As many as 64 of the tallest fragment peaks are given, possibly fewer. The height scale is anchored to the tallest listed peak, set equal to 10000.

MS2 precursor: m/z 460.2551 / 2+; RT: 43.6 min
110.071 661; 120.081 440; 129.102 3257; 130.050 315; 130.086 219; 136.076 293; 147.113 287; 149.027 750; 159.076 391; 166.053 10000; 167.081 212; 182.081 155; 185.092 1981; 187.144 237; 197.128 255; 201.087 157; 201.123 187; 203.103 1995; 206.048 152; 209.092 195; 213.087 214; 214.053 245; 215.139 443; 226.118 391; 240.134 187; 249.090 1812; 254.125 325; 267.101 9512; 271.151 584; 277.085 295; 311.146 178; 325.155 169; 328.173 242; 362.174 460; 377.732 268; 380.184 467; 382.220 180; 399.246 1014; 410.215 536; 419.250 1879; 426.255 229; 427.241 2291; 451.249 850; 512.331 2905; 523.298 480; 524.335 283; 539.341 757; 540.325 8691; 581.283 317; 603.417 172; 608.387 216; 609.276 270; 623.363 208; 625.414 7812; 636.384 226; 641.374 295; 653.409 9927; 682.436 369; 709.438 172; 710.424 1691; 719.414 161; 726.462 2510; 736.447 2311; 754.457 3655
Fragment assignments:
166.053 y1 +M[Oxidation]
267.101 y2 +T
380.184 y3 +I
271.151 b2 +NR
328.173 b3 +G
427.241 b4 +V
540.325 b5 +I
653.409 b6 +I
754.457 b7 +T
377.732 b7++
203.103 y2-CH4SO
249.090 y2-H2O
362.174 y3-H2O
254.125 b2-NH3
311.146 b3-NH3
410.215 b4-NH3
523.298 b5-NH3
636.384 b6-NH3
736.447 b7-H2O
399.246 a4
512.331 a5
625.414 a6
726.462 a7
451.249 precursor-H2O++
187.144 int IT-CO
197.128 int IT-H2O
215.139 int IT
Interpretation: NRGVIITM[Oxidation]
Match probability: 99%
Chemical formula: C38H70N12O12S; Mass error: -0.0 ppm; Intensity explained: 79%; Cleavages seen: 6 of 7; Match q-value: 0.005; Precursor neutral mass: 918.496 Da; Order taken from the database: N1-R2

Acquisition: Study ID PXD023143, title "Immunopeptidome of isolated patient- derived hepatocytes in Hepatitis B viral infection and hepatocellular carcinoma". Sample: Homo sapiens. Protease: none. Measured on Orbitrap Fusion Lumos (HCD).